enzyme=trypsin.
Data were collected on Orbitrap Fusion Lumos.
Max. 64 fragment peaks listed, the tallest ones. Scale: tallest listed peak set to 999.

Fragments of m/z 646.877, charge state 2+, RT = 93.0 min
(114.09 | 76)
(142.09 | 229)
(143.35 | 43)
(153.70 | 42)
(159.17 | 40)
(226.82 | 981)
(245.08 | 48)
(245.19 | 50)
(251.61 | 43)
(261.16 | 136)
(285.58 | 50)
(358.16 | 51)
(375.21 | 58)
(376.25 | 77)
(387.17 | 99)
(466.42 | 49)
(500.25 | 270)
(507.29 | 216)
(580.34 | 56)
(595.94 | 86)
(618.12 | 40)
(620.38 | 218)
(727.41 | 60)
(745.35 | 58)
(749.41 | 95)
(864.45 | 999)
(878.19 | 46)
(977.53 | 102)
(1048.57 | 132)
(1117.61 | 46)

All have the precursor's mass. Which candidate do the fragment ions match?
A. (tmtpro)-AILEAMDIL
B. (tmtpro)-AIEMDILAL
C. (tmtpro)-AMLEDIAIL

C
The b and y ion matches total 3 for A, 4 for B and 8 for C.

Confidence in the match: very high
Assigned peaks:
  245.19 y2
  376.25 b1
  507.29 b2
  620.38 b3
  749.41 b4
  864.45 b5
  977.53 b6
  1048.57 b7
  114.09 y1-H2O
  245.08 int. ED